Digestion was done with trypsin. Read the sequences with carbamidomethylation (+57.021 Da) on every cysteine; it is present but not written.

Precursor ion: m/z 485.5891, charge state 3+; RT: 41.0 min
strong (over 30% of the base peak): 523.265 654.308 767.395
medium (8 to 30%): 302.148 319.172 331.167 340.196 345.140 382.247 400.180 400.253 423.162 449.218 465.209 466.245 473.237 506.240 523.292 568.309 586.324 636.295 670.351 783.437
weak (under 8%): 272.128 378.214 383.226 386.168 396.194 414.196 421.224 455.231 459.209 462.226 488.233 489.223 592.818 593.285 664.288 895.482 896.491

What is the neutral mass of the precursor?
1453.745 Da, which is the difference m/z − 1.00728 multiplied by 3.

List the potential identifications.
SKDAGTKLMGFSGR
Confidence: 0.99
Also possible: none in contention

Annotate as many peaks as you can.
272.128 [b6-NH3++] | 302.148 [y3-NH3] | 319.172 [y3] | 331.167 [b3] | 345.140 [int. DAGT] | 449.218 [y4-NH3] | 466.245 [y4] | 506.240 [y5-NH3] | 523.265 [y5] | 636.295 [y6-H2O] | 654.308 [y6] | 670.351 [b7-H2O] | 767.395 [y7] | 783.437 [b8-H2O] | 895.482 [y8] | 896.491 [y8 13C]

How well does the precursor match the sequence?
That is an error of +7.4 ppm, since the calculated m/z is 485.5855.

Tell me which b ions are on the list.
b3.

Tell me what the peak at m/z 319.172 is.
The peak at m/z 319.172 is the ion y3, which here means the last 3 residues (SGR), charge 1+.

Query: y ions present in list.
y3, y4, y5, y6, y7 and y8.